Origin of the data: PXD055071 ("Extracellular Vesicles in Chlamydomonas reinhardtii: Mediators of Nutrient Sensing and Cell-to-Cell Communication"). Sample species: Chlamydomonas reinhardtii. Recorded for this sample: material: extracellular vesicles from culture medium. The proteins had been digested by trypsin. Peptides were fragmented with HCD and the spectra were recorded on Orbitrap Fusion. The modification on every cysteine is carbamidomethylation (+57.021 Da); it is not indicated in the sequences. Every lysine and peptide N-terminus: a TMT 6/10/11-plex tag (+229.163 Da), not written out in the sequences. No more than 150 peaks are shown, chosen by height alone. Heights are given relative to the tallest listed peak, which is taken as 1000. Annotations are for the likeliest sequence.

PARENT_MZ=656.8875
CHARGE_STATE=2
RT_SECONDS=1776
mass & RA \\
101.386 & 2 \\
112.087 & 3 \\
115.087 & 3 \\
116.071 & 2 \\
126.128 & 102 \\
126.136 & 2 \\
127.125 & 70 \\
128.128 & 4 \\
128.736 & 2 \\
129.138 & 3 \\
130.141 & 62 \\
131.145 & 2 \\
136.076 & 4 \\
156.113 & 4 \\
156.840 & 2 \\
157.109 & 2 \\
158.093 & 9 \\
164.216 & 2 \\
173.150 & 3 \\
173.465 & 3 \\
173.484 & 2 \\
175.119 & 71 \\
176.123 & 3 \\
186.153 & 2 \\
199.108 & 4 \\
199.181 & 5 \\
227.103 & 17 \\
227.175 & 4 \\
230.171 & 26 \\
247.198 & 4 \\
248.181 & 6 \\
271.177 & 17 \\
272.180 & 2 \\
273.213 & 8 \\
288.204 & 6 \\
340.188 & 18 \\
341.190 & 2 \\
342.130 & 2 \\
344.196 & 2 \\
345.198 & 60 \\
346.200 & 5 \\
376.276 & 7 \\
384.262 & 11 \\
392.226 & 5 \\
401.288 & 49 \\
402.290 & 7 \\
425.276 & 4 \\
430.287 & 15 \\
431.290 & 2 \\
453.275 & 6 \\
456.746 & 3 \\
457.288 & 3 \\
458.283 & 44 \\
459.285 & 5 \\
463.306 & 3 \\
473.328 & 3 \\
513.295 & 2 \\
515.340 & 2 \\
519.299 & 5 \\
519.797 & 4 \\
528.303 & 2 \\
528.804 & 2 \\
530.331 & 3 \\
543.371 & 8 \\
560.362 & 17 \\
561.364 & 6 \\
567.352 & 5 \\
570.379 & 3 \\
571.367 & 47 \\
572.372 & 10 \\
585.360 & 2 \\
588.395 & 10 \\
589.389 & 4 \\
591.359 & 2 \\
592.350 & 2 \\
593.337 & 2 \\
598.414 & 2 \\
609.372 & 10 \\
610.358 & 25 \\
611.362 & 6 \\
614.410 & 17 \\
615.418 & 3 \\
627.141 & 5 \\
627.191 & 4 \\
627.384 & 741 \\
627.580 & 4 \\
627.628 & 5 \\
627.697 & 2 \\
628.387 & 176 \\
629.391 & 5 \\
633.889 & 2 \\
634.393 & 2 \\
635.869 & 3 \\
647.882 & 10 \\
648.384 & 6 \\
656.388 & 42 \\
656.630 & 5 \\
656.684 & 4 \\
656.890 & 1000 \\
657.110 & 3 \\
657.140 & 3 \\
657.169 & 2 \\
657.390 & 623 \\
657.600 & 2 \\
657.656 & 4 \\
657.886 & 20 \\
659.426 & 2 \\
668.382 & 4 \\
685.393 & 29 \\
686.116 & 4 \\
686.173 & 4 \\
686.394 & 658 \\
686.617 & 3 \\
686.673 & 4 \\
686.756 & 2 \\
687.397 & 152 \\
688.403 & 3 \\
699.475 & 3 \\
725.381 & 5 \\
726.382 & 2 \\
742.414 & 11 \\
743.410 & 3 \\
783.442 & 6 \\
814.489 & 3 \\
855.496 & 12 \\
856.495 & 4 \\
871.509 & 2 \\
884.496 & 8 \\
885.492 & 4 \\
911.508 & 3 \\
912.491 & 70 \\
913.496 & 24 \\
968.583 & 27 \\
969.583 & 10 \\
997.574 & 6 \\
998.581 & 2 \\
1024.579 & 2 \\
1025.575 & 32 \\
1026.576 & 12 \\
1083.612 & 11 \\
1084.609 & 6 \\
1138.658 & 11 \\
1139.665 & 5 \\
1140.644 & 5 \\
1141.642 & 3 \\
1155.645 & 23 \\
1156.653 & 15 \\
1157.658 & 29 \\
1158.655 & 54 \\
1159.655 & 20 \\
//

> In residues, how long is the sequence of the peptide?
A total of 9 residues.

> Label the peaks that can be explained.
imm(R-NH3) (112.09); reporter ion (126.13); reporter ion (126.14); reporter ion (127.13); reporter ion (128.13); reporter ion (129.14); reporter ion (130.14); reporter ion (131.15); y1-H2O (157.11); y1-NH3 (158.09); y1 (175.12); y1 13C (176.12); internal-PE-CO (199.11); internal-LL-CO (199.18); internal-PE (227.10); internal-LL (227.18); intact tag (230.17); y2-NH3 (271.18); y2-NH3 13C (272.18); y2 (288.20); internal-PEL (340.19); internal-PEL 13C (341.19); internal-DPE (342.13); b1 (345.20); b1 13C (346.20); y3-NH3 (384.26); y3 (401.29); y3 13C (402.29); a2 (430.29); a2 13C (431.29); internal-PELL (453.28); b2 (458.28); b2 13C (459.29); y4 (530.33); a3 (543.37); b3 (571.37); b3 13C (572.37); y5-H2O (609.37); y5-NH3 (610.36); y5-NH3 13C (611.36); y5 (627.38); precursor-H2O++ (647.88); precursor-H2O++ 13C (648.38); precursor++ (656.89); b4-H2O (668.38); b4 (686.39); y6-NH3 (725.38); y6-NH3 13C (726.38); y6 (742.41); b5 (783.44); y7 (855.50); y7 13C (856.50); a6 (884.50); a6 13C (885.49); b6 (912.49); b6 13C (913.50); y8 (968.58); y8 13C (969.58); a7 (997.57); a7 13C (998.58); b7 (1025.58); b7 13C (1026.58); b8 (1138.66); b8 13C (1139.67)

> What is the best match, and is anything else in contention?
DLLDPELLR
Probability correct: 99%
Probably mixed in: ALTLADGTTAYVPSK/3 at m/z 656.05, with y1 (376.28); y2 (463.31); b3 (515.34); y3 (560.36); b6 (814.49); b7 (871.51)